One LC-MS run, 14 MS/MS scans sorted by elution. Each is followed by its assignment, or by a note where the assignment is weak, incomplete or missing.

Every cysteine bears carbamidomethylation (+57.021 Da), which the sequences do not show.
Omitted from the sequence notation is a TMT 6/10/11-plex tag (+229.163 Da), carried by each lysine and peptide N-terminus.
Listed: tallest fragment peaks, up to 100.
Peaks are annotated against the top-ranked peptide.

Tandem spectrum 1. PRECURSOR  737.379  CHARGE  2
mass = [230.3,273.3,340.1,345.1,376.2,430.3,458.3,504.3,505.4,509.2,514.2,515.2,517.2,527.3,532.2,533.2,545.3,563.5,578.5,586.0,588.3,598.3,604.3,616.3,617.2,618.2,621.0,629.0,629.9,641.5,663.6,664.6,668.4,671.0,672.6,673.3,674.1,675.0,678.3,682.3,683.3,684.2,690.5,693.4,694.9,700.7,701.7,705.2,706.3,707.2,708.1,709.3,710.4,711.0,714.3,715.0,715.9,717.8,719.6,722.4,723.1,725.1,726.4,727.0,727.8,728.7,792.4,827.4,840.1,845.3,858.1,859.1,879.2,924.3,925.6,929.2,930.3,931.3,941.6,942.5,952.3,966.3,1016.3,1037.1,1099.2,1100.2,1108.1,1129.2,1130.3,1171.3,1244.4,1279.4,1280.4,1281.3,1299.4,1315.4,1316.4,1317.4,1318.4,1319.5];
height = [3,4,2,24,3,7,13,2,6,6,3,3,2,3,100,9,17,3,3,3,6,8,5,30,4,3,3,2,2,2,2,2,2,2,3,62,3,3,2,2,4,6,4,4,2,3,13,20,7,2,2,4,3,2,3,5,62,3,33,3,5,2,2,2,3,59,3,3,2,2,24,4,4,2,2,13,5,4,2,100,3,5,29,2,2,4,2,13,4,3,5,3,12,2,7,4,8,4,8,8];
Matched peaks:
ion	m/z
b7	942.5
y5	532.2
precursor-H2O²⁺	728.7
b4	616.3
y10	1016.3
y8	858.1
b1	345.1
b3	545.3
b2	458.3
y9	929.2
y11	1129.2
y5 isotope	533.2
b4-H2O	598.3
a4	588.3
y9 isotope	930.3
y11 isotope	1130.3
y8 isotope	859.1
b4 isotope	617.2
y5-NH3	515.2
b3-H2O	527.3
b6	827.4
y5-H2O	514.2
a3	517.2
b7-H2O	924.3
Assignment: DISAPNDGTAQR
Probability correct: 0.99
Modifications: only the fixed ones | Backbone bonds with an ion: 6 of 11 | Protein match: Tyrosyl-DNA phosphodiesterase 1 (TDP1, Q9NUW8)

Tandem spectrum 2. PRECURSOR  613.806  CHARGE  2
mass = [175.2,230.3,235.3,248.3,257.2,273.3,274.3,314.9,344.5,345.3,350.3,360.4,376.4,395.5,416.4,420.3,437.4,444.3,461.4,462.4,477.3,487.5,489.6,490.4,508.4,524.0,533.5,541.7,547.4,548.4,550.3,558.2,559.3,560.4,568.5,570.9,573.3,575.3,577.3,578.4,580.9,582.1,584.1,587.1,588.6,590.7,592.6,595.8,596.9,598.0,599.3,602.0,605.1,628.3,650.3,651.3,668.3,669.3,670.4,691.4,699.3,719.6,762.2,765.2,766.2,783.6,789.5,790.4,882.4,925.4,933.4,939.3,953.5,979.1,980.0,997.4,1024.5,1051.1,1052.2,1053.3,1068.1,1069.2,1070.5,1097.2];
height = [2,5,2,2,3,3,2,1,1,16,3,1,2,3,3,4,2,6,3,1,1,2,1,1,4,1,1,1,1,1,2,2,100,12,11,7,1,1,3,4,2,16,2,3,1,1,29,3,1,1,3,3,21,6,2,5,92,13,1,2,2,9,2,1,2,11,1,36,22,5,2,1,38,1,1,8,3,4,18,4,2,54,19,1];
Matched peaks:
ion	m/z
b3	559.3
y5	668.3
b6	953.5
b5	790.4
y7	882.4
precursor-H2O²⁺	605.1
b1	345.3
y5 isotope	669.3
b3 isotope	560.4
y6	783.6
b4	719.6
b2	444.3
y5-NH3	651.3
y3-NH3	420.3
y4	508.4
a2	416.4
y2-NH3	257.2
a7	1024.5
y3	437.4
y1	175.2
Assignment: DVDCAYVR
Probability correct: 0.99
Modifications: only the fixed ones | Backbone bonds with an ion: 7 of 7

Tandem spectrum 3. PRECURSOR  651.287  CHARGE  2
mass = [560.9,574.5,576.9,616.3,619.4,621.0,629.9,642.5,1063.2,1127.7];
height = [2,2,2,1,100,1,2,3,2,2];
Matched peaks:
ion	m/z
precursor-H2O²⁺	642.5
b7	1127.7
b3	574.5
Assignment: CIAM(ox)CMDR
Probability correct: 0.45
Could also be: CIAMCM(ox)DR (confidence 0.40)
Protein match: Mitochondrial import inner membrane translocase subunit Tim13 (TIMM13, Q9Y5L4)

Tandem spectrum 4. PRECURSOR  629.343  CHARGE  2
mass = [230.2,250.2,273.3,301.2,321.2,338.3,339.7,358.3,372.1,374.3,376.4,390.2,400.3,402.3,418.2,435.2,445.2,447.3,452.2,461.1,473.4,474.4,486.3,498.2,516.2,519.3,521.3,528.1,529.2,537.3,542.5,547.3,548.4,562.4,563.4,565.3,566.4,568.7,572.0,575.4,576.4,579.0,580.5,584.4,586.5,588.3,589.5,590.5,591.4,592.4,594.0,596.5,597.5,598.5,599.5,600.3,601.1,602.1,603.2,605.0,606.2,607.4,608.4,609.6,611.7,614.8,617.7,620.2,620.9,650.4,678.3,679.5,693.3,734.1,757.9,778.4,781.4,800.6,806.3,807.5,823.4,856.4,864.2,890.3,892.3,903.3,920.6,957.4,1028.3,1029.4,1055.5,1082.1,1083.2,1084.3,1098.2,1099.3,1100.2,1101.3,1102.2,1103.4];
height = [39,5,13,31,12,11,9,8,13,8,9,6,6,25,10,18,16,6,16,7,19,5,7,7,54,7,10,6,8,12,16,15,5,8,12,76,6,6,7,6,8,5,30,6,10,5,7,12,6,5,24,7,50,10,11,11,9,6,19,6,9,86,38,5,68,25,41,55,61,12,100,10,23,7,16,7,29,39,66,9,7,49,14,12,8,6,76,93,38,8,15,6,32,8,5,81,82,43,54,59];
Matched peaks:
ion	m/z
b4	678.3
y7	957.4
b3	565.3
b6	920.6
b5	806.3
precursor-H2O²⁺	620.2
y6	856.4
b1	301.2
y4	580.5
b2	402.3
y5	693.3
y3-NH3	435.2
y3	452.2
b3-H2O	547.3
a1	273.3
a3	537.3
y2-NH3	321.2
y2	338.3
b4 isotope	679.5
b5 isotope	807.5
a2	374.3
b3 isotope	566.4
b3-H2O isotope	548.4
Assignment: ATYIQNYR
Probability correct: 0.99
Modifications: only the fixed ones | Backbone bonds with an ion: 6 of 7 | Protein match: Di-N-acetylchitobiase (CTBS, Q01459)

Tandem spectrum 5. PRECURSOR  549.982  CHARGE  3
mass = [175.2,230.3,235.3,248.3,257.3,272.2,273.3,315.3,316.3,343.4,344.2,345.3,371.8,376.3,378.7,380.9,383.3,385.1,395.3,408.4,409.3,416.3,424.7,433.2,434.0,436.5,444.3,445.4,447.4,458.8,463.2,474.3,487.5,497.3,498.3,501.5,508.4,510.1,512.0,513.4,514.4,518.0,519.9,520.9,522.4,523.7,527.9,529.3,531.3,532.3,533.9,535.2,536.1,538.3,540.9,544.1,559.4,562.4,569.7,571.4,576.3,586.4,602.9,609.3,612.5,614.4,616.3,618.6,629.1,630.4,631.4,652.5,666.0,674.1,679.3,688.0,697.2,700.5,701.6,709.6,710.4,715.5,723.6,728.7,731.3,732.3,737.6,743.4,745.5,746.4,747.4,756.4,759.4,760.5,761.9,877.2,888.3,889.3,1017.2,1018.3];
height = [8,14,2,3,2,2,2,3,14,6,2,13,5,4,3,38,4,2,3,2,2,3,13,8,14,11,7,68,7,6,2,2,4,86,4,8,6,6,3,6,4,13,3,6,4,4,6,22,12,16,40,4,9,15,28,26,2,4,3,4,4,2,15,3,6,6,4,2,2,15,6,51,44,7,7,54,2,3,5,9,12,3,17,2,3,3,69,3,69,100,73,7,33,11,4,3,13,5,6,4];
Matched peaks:
ion	m/z
b9²⁺	737.6
y5²⁺	445.4
b8²⁺	688.0
y9²⁺	652.5
b5	759.4
precursor-H2O³⁺	544.1
y8²⁺	602.9
b4	630.4
y3²⁺	316.3
b6	888.3
b1	345.3
b3	531.3
y1	175.2
b2	444.3
b6 isotope	889.3
Assignment: DVSVEEEKVR
Probability correct: 0.99
Modifications: only the fixed ones | Backbone bonds with an ion: 9 of 9 | Protein match: Cytochrome b-245 chaperone 1 (CYBC1, Q9BQA9)

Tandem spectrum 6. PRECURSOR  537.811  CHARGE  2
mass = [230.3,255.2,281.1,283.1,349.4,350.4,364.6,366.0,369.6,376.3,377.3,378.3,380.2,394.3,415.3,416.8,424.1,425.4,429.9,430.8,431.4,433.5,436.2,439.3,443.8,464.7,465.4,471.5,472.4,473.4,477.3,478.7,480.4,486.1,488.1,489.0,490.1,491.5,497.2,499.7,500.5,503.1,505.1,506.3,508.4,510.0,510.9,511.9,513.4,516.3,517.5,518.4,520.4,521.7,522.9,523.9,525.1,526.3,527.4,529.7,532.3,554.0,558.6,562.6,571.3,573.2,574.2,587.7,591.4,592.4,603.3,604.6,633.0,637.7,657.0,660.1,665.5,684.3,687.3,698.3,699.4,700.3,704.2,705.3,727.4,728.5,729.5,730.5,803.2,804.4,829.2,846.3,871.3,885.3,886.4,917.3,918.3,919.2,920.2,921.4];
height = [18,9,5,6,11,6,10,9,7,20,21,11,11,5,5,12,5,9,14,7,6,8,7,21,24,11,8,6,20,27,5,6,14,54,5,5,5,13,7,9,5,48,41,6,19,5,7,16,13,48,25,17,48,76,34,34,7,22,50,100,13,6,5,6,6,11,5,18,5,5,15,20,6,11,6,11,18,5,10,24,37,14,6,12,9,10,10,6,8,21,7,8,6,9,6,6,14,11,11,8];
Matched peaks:
ion	m/z
precursor-NH3²⁺	529.7
y6	698.3
b1	377.3
y4	472.4
b3	603.3
a1	349.4
y2-NH3	255.2
Assignment: FPETVPR
Probability correct: 0.80
Could also be: none of these (confidence 0.20)

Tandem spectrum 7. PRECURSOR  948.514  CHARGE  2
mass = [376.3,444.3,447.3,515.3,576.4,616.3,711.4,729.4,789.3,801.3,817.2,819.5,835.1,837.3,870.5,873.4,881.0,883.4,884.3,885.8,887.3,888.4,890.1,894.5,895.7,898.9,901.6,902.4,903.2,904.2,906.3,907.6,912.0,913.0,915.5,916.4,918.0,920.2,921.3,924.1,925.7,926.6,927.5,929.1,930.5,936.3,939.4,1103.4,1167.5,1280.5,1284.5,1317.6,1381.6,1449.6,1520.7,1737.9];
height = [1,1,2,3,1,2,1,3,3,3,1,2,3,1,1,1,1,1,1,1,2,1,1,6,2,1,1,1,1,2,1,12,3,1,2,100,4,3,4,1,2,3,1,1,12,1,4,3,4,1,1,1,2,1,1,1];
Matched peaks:
ion	m/z
precursor-H2O²⁺	939.4
y8	1167.5
b3	515.3
b5	729.4
y2	447.3
y1	376.3
y5	837.3
b11	1449.6
Assignment: TLATLSENNM(ox)EAK
Probability correct: 0.90
Modifications: oxidation on M10 | Backbone bonds with an ion: 5 of 12 | Protein match: Large ribosomal subunit protein mL46 (MRPL46, Q9H2W6)

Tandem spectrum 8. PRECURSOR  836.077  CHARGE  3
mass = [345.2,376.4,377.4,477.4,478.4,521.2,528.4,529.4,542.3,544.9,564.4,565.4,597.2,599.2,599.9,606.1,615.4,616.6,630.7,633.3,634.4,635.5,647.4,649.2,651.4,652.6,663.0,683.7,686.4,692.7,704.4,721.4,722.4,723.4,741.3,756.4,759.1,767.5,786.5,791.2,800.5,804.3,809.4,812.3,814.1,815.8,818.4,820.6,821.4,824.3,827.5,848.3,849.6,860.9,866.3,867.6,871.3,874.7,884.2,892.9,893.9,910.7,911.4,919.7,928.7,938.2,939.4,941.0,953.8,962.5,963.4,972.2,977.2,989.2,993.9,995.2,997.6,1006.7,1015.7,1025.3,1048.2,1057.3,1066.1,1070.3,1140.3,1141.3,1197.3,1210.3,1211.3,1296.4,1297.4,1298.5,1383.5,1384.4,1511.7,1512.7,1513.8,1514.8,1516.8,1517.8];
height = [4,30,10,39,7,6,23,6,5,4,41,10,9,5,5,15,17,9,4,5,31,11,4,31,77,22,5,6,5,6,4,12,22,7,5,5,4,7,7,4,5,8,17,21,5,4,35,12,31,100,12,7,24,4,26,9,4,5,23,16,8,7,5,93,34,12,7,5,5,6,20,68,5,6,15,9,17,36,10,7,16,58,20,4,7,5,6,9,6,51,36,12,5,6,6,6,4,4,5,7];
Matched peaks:
ion	m/z
b17-H2O²⁺	919.7
y4	651.4
b18²⁺	972.2
b11	1296.4
y3	564.4
y2	477.4
b11 isotope	1297.4
b19-H2O²⁺	1006.7
b17²⁺	928.7
b11²⁺	649.2
b4	634.4
y1	376.4
y7	866.3
b15²⁺ or y7-NH3	849.6
y4 isotope	652.6
y5	722.4
y6	809.4
b16²⁺	892.9
y18²⁺	993.9
y10²⁺	606.1
b5	721.4
b4 isotope	635.5
y3 isotope	565.4
b19²⁺	1015.7
y5 isotope	723.4
y2 isotope	478.4
b13 isotope	1512.7
b13	1511.7
y4-H2O	633.3
b13²⁺	756.4
y13²⁺	741.3
Assignment: FSGISGCSDGVSQEGSASSTK
Probability correct: 0.99
Modifications: only the fixed ones | Backbone bonds with an ion: 13 of 20 | Protein match: Rapamycin-insensitive companion of mTOR (RICTOR, Q6R327)

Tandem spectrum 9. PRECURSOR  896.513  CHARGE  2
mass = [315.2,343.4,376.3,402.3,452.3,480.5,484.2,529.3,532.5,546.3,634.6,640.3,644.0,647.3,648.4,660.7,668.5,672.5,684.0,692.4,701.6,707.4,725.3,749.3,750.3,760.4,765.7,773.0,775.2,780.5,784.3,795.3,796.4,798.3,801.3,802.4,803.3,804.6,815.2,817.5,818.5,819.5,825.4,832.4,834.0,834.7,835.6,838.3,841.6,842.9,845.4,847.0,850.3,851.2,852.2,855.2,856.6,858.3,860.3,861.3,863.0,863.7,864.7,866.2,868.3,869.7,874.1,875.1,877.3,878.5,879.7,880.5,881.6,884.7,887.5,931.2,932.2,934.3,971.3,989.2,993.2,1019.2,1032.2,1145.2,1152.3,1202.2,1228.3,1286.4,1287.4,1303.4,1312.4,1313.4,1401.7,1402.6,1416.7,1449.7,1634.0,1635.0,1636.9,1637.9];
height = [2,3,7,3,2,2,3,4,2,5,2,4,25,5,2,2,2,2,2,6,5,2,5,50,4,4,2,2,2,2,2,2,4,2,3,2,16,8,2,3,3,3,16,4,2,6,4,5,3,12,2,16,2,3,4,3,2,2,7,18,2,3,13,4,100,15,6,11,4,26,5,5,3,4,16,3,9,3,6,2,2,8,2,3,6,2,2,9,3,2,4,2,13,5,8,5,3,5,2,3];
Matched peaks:
ion	m/z
y6	861.3
precursor-H2O²⁺	887.5
b4	803.3
b9-NH3	1286.4
b10	1416.7
y1	376.3
y4	647.3
y10	1449.7
y3	546.3
y5	760.4
y3-NH3	529.3
b3	640.3
b9-NH3 isotope	1287.4
y4 isotope	648.4
a2	452.3
a1	315.2
Assignment: LHCYQTLTGIK
Probability correct: 0.99
Modifications: only the fixed ones | Backbone bonds with an ion: 8 of 10 | Protein match: Trafficking protein particle complex subunit 4 (TRAPPC4, Q9Y296)

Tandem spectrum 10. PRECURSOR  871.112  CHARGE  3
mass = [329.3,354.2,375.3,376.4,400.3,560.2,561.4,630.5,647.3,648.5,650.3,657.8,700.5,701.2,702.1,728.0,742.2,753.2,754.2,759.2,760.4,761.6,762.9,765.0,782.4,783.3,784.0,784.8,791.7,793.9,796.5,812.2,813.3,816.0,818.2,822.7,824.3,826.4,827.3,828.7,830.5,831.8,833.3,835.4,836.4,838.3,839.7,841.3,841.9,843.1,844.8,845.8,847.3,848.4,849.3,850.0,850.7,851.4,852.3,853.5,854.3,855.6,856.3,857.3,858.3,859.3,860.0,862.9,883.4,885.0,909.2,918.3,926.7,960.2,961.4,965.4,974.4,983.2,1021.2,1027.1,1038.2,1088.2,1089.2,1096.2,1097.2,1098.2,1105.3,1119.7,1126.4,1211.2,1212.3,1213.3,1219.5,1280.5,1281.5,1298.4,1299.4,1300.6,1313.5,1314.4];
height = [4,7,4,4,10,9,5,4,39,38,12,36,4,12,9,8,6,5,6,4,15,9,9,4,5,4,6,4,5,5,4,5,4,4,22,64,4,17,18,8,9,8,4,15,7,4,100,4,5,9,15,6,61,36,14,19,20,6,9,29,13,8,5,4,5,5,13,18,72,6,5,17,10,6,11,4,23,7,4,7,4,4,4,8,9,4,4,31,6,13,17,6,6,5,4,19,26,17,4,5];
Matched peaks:
ion	m/z
b14²⁺	883.4
y8	847.3
y6	647.3
y12²⁺	657.8
y8 isotope	848.4
b13²⁺	826.4
y7	760.4
y13²⁺	701.2
b2	400.3
b15²⁺	926.7
b12²⁺	762.9
y5	560.2
b6-NH3	851.4
y3	375.3
y12	1313.5
b1	329.3
Assignment: VAPQQDDLDSPQQISISNAEAR
Probability correct: 0.99
Modifications: only the fixed ones | Backbone bonds with an ion: 11 of 21 | Protein match: Laminin subunit alpha-2 (LAMA2, P24043)

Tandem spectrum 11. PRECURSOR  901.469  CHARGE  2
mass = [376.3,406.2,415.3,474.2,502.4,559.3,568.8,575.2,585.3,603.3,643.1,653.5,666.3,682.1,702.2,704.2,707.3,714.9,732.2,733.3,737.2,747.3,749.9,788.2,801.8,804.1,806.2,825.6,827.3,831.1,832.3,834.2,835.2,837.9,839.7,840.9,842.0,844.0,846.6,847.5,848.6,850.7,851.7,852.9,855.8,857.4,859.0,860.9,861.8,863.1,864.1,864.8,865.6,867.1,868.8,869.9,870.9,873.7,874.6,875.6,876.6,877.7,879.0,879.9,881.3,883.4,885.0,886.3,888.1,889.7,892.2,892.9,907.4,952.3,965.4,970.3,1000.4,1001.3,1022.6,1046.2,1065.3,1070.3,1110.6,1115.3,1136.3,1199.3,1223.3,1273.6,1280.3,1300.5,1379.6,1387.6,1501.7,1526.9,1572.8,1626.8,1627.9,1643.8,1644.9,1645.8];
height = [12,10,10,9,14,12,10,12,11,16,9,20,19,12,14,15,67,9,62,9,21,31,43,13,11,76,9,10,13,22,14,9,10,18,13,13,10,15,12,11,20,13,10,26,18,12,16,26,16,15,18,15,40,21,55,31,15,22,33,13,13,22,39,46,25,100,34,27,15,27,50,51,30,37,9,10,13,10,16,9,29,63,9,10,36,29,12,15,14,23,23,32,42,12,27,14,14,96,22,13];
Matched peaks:
ion	m/z
y10	1070.3
b5	732.2
precursor-H2O²⁺	892.2
y14	1501.7
b7	952.3
b9	1136.3
y13	1387.6
y9	907.4
b8	1065.3
y11	1199.3
y12	1300.5
b12	1379.6
y7	737.2
y6	666.3
b4	603.3
a5	704.2
b11	1280.3
a4	575.2
b10	1223.3
a3	474.2
b5 isotope	733.3
Assignment: ANSTEYGLASGVFTR
Probability correct: 0.99
Modifications: only the fixed ones | Backbone bonds with an ion: 12 of 14 | Protein match: Mitochondrial 10-formyltetrahydrofolate dehydrogenase (ALDH1L2, Q3SY69)

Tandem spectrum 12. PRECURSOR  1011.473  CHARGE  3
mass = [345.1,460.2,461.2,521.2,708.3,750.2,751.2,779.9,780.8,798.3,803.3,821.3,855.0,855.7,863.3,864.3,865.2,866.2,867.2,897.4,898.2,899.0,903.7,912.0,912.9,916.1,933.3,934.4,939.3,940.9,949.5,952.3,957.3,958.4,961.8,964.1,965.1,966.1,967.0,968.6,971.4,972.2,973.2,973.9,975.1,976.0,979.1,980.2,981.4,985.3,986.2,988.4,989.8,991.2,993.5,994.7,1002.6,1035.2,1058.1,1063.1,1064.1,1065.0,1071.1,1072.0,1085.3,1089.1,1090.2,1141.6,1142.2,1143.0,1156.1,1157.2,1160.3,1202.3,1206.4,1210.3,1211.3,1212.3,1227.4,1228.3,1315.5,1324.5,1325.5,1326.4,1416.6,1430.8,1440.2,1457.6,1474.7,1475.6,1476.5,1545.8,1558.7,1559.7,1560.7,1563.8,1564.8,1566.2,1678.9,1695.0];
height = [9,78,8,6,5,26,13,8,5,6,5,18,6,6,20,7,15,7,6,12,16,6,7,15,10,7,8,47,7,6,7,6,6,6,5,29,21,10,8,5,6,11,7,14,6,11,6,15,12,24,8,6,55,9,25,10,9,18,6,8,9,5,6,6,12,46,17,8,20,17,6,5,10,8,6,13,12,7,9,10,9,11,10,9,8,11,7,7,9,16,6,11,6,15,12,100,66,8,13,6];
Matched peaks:
ion	m/z
y8	964.1
y6	750.2
b15²⁺	985.3
y8 isotope	965.1
b18²⁺	1142.2
b16²⁺	1035.2
b14²⁺	912.0
y7	865.2
y6 isotope	751.2
y10 or b9-NH3	1210.3
b6	897.4
y11	1324.5
y11 isotope	1325.5
b9	1227.4
b11	1474.7
y13²⁺	779.9
b11-NH3	1457.6
y7 isotope	866.2
y17²⁺	988.4
b13²⁺	855.0
y13	1558.7
b5	798.3
Assignment: YQYGGVCVASCPHNFVVDQTSCVR
Probability correct: 0.99
Modifications: only the fixed ones | Backbone bonds with an ion: 11 of 23 | Protein match: Receptor tyrosine-protein kinase erbB-3 (ERBB3, P21860)

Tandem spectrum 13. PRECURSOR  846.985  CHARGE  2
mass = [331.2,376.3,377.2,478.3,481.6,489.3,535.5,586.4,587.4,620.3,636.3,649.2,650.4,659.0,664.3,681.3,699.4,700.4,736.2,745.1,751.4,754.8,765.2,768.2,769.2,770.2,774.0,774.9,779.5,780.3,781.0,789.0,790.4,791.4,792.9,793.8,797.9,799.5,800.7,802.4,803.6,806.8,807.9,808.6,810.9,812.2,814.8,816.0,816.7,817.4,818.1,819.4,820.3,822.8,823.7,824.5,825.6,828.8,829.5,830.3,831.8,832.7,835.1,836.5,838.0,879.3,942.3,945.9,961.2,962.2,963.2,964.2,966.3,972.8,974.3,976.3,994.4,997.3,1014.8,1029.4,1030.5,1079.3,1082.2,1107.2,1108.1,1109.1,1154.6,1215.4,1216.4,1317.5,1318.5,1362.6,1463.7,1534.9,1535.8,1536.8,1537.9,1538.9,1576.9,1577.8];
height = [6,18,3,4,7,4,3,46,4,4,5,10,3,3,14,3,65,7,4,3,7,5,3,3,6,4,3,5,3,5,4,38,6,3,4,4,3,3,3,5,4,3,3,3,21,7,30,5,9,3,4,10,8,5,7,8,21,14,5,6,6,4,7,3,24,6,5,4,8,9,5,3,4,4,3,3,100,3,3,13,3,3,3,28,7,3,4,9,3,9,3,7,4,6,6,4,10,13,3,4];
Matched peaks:
ion	m/z
b7	994.4
y4	699.4
y3	586.4
y5	814.8
b8	1107.2
precursor-H2O²⁺	838.0
y1	376.3
b4	664.3
y7	1029.4
y9	1215.4
b10	1317.5
b8 isotope	1108.1
y4 isotope	700.4
y10	1362.6
b5	751.4
b6	879.3
b1	331.2
a4	636.3
y3 isotope	587.4
b2	478.3
y2	489.3
b7-H2O	976.3
y7 isotope	1030.5
b10 isotope	1318.5
y1 isotope	377.2
y9 isotope	1216.4
Assignment: TFGESQDLPLK
Probability correct: 0.99
Modifications: only the fixed ones | Backbone bonds with an ion: 9 of 10 | Protein match: Transcription regulator protein BACH1 (BACH1, O14867)

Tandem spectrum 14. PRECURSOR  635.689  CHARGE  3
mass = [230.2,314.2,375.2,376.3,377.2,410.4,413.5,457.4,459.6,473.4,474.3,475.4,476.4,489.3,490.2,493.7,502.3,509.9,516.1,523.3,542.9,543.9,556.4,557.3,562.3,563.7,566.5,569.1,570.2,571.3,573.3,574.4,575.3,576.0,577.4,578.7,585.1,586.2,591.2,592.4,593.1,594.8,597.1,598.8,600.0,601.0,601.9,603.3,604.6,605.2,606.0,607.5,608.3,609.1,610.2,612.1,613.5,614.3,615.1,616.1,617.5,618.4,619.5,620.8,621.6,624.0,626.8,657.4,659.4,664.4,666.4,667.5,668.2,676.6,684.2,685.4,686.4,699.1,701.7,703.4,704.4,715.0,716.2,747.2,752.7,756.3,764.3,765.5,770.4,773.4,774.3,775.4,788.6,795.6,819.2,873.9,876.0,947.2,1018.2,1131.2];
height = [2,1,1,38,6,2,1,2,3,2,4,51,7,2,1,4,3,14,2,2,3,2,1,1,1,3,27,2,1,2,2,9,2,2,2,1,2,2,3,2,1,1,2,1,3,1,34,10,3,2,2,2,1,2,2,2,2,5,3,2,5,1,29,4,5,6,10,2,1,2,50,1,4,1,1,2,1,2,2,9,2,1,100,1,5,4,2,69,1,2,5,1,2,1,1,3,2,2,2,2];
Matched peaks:
ion	m/z
b12²⁺	716.2
b13²⁺	765.5
y2	475.4
b11²⁺	666.4
y1	376.3
b10²⁺	601.9
b9²⁺	566.5
b8²⁺	509.9
y4	703.4
y3	574.4
y1 isotope	377.2
b7²⁺	474.3
y4 isotope	704.4
y2-H2O	457.4
y3 isotope	575.3
Assignment: DMQGSAQALAEVVK
Probability correct: 0.99
Modifications: only the fixed ones | Backbone bonds with an ion: 7 of 13 | Protein match: Dystonin (DST, Q03001)

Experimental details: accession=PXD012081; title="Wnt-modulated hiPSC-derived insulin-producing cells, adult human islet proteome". The sample analysed here came from Homo sapiens. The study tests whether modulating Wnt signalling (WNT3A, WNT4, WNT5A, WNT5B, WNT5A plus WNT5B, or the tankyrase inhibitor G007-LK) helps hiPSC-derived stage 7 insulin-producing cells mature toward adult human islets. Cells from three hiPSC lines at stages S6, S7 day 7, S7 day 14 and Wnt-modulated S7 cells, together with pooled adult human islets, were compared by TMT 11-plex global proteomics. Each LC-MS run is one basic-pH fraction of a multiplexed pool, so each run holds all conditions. The sample: run type: fraction series; material: hiPSC-derived pancreatic endocrine cells and adult pancreatic islets (mixed in TMT pool); extract: basic pH reversed-phase peptide fraction. For digestion, trypsin was used. Fragmentation: CID; instrument: Orbitrap Fusion. Fragments were measured at unit resolution, so match them within 0.5 m/z.